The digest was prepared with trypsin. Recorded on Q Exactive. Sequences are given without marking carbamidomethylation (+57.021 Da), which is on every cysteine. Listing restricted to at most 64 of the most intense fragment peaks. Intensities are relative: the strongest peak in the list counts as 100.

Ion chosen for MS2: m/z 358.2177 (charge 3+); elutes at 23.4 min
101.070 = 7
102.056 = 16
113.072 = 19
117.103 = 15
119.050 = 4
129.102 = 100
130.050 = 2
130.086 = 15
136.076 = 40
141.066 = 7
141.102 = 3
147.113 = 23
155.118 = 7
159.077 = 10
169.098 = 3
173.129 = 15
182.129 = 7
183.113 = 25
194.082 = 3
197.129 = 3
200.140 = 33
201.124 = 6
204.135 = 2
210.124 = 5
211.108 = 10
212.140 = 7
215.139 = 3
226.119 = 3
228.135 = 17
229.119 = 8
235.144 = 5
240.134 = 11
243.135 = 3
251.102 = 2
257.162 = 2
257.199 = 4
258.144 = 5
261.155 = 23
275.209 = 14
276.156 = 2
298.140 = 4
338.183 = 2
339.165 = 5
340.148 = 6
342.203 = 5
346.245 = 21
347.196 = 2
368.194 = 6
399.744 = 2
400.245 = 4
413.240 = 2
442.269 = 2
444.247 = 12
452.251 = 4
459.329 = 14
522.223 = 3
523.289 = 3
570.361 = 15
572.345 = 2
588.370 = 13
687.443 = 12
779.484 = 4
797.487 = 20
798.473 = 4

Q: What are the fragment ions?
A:
y1: 147.113
y2: 275.209
y3: 346.245
y4: 459.329
y5: 588.370
y6: 687.443
b2: 159.077
b3: 258.144
y1-H2O: 129.102
y1-NH3: 130.086
y2-H2O: 257.199
y5-H2O: 570.361
y7-H2O: 797.487
y7-NH3: 798.473
y7-NH3^2: 399.744
b2-H2O: 141.066
b3-H2O: 240.134
b4-H2O: 368.194
int. VEI: 342.203
int. VEIA: 413.240
int. EIAK: 442.269
Q immonium: 101.070
E immonium: 102.056

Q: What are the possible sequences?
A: GTVQVEIAKK (firm)